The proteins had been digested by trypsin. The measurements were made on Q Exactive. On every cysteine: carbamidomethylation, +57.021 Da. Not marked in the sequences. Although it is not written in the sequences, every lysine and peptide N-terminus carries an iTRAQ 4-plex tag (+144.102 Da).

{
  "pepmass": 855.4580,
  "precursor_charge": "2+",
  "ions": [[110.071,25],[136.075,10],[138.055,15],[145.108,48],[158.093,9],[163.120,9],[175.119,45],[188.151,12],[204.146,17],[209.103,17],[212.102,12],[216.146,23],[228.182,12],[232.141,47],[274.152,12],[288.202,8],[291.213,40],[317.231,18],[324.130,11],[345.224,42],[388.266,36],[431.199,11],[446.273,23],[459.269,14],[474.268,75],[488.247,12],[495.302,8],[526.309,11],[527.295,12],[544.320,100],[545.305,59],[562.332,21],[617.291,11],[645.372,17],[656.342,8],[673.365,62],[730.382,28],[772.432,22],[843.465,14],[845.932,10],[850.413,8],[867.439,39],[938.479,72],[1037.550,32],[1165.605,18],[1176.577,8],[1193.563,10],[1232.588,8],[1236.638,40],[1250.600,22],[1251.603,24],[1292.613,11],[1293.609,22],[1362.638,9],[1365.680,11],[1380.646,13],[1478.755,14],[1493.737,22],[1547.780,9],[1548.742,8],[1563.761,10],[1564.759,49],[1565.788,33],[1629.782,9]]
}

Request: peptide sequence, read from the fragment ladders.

With m/z 855.4580 and charge 2+, the precursor has a neutral mass of 1708.901 Da.

Start at 19.018 (water plus a proton) and follow the y series from the C-terminus:
y1 175.119: +156.101 = R
y2 288.202: +113.083 = L/I
y4 544.320: +256.118 = perhaps Q + Q
y? 730.382: +186.062 = a gap (could be W, or A + D, or E + G, in either order)
y? 867.439: +137.057 = H
y? 938.479: +71.040 = A
y? 1037.550: +99.071 = V
y? 1165.605: +128.055 = Q
y? 1236.638: +71.033 = A
y? 1365.680: +129.042 = E
y? 1478.755: +113.075 = L/I
From the end of the y ladder to the whole peptide (MH+): 231.15 = S with the terminal +144.10

In the b series, reading runs from the N-terminus and begins at a proton (1.007):
b1 232.141: +231.134 = S with the terminal +144.10
b2 345.224: +113.083 = L/I
b3 474.268: +129.044 = E
b4 545.305: +71.037 = A
b5 673.365: +128.060 = Q
b6 772.432: +99.067 = V
b7 843.465: +71.033 = A

What the steps support is SLEAQVAH[186.062 Da][256.118 Da]LR; they leave the rest open. Read L as L or I.

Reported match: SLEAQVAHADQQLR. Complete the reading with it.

186.062 = AD (calculated 186.064)
256.118 = QQ (calculated 256.117)
Calculated mass 1708.898 Da; observed 1708.901 Da.

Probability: 99%
Explained peaks:
| m/z | ion |
|---|---|
| 544.320 | y4 |
| 474.268 | b3 |
| 938.479 | y8 |
| 673.365 | b5 |
| 545.305 | b4 |
| 145.108 | cleaved tag |
| 232.141 | b1 |
| 175.119 | y1 |
| 345.224 | b2 |
| 1236.638 | y11 |
| 867.439 | y7 |
| 1037.550 | y9 |
| 730.382 | y6 |
| 110.071 | Imm-H |
| 446.273 | a3 |
| 772.432 | b6 |
| 317.231 | a2 |
| 1165.605 | y10 |
| 645.372 | a5 |
| 209.103 | AH internal |
| 204.146 | a1 |
| 843.465 | b7 |
| 1478.755 | y13 |
| 527.295 | b4-H2O |
| 526.309 | y4-H2O |
| 1365.680 | y12 |
| 324.130 | HAD internal |
| 158.093 | y1-NH3 |
| 656.342 | b5-NH3 |
| 288.202 | y2 |
| 850.413 | y7-NH3 |